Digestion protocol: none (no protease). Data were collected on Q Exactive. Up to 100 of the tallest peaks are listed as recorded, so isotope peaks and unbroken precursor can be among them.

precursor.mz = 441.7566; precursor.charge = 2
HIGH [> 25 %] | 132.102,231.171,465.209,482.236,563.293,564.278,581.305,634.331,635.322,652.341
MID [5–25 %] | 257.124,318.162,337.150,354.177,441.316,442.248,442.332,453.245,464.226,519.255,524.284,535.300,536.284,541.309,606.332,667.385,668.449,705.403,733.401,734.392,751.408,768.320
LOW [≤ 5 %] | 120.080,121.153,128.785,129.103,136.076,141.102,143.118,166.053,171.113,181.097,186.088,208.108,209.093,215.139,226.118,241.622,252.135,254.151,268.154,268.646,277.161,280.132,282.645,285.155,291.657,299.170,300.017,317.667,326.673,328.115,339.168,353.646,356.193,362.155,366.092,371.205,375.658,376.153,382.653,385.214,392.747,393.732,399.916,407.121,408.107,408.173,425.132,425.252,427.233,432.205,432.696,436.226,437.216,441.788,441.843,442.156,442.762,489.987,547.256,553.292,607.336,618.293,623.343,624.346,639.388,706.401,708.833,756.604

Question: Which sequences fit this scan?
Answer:
  QPAGQVAVL (99%)

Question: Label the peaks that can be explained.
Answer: y1 at 132.102; int(VA-CO) at 143.118; int(VA) at 171.113; int(GQ) at 186.088; b2-H2O at 208.108; b2-NH3 at 209.093; b2 at 226.118; y2 at 231.171; int(AGQ) at 257.124; b3-NH3 at 280.132; int(GQV) at 285.155; int(QVA) at 299.170; b4-NH3 at 337.150; b4 at 354.177; int(AGQV) at 356.193; int(PAGQV) at 453.245; b5-H2O at 464.226; b5-NH3 at 465.209; b5 at 482.236; int(PAGQVA) at 524.284; b6-H2O at 563.293; b6-NH3 at 564.278; b6 at 581.305; a7 at 624.346; b7-H2O at 634.331; b7 at 652.341; b8-H2O at 733.401; b8 at 751.408